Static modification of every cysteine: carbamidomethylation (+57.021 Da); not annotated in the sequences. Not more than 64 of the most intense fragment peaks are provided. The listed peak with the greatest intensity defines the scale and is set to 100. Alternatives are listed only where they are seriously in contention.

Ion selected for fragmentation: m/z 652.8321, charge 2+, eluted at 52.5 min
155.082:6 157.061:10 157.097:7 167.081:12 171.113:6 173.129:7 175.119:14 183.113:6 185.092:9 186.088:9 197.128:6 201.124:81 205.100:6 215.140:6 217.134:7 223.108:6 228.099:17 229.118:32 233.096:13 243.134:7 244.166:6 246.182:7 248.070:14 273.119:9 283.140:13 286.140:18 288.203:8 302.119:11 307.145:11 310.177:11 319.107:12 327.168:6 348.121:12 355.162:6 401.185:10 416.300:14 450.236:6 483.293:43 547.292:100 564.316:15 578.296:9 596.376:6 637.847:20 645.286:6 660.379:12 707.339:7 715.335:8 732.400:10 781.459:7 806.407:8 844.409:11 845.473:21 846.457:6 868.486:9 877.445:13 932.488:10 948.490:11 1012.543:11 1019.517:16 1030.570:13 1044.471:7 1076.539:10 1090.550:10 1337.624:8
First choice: DLGSSGQIPGM(+15.99)VK
Certainty: 99%
Modifications: oxidation on M11 | Chemical formula: C54H93N15O20S | Precursor error: +4.2 ppm | Cleavages seen: 7 of 12 | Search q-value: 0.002 | Measured neutral mass: 1303.650 Da | Order not shown by the fragments: D1-L2, S5-Q7, G10-M11, V12-K13
Explained peaks: a2 = 201.12 | b2 = 229.12 | y2 = 246.18 | int SGQ = 273.12 | b3 = 286.14 | int PGM(+15.99) = 302.12 | b4-H2O = 355.16 | int PGM(+15.99)V = 401.19 | y4 = 450.24 | y5-CH4SO = 483.29 | y5 = 547.29 | y6-CH4SO = 596.38 | b7 = 645.29 | y6 = 660.38 | y8-CH4SO = 781.46 | y9-CH4SO = 868.49 | y9 = 932.49 | y11-CH4SO = 1012.54 | y10 = 1019.52 | y11 = 1076.54

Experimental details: The protein sample was treated with trypsin for digestion. For these measurements the instrument was Q Exactive.